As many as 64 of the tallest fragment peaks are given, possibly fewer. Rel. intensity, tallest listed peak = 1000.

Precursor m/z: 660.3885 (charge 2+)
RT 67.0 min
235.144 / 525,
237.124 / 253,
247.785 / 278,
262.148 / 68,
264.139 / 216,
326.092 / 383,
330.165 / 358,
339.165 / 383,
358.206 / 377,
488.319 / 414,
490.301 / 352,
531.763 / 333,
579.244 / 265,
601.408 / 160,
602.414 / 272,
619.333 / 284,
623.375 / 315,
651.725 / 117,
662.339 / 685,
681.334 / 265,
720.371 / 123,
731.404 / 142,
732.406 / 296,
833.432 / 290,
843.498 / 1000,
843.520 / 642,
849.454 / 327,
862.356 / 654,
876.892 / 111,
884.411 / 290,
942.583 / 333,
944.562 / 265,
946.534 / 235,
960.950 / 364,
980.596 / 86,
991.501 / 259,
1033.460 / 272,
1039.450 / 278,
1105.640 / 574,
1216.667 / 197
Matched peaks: y7 at 843.498, y9 at 1105.640, y4 at 488.319, y3-17 at 358.206, y8 at 942.583, y5 at 601.408, y2 at 262.148
Possible identities: {"LTYVNQLLISR": 0.99}
Modified residues: none | Chemical formula: C60H102N16O17 | Mass error: +1.2 ppm | Bond coverage: 6 of 10 | Order taken from the database: L1-T2, N5-Q6, S10-R11

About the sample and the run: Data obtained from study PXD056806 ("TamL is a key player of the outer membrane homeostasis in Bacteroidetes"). The sample analysed here came from Flavobacterium johnsoniae. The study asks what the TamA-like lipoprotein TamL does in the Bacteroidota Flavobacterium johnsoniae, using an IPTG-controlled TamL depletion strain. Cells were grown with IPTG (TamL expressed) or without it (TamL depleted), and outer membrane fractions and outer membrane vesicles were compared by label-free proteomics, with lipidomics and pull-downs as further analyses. Conditions of this sample: medium: CYE medium. Protease used: trypsin. The mass spectrometer was timsTOF Pro.